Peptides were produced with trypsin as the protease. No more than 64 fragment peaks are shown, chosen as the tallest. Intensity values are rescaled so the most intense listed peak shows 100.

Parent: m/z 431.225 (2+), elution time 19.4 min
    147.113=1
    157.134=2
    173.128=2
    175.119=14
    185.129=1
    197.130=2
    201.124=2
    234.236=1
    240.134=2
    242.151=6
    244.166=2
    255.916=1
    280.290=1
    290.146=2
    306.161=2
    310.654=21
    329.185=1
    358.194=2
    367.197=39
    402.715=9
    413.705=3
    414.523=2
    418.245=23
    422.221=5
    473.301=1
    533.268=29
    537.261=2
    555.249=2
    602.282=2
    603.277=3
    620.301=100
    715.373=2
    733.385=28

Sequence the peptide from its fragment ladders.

Precursor neutral mass is 860.435 Da (m/z 431.225, charge state 2+).

y ions in order from the C-terminus, measured from water plus a proton (19.018):
y1 175.119: +156.101 = R
y2 290.146: +115.027 = D
y3 418.245: +128.099 = K
y4 533.268: +115.023 = D
y5 620.301: +87.033 = S
y6 733.385: +113.084 = L/I
Last y ion to whole peptide (MH+): 128.06 = a mass that would fit Q, or A + G

In the b series, reading runs from the N-terminus and begins at a proton (1.007):
b(n) 242.151: +241.144 = a mass that would fit L/I + Q
b(n) 329.185: +87.034 = S

Partial sequence: <128.06>LSDKDR. Read L as L or I.

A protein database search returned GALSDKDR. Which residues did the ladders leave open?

128.06: GA, 128.059 by calculation
Peptide mass: 860.435 Da (calculated).

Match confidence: 99%
Labelled peaks: {"y1": 175.12, "y2": 290.15, "y3": 418.25, "y4": 533.27, "y5": 620.30, "y5²⁺": 310.65, "y6": 733.39, "y6²⁺": 367.20, "y7²⁺": 402.72, "b3": 242.15, "b4": 329.19, "y5-NH3": 603.28, "y6-H2O": 715.37, "y6-H2O²⁺": 358.19, "precursor-H2O²⁺": 422.22, "internal-AL-CO": 157.13, "internal-LS-CO": 173.13, "internal-AL": 185.13, "internal-LS": 201.12}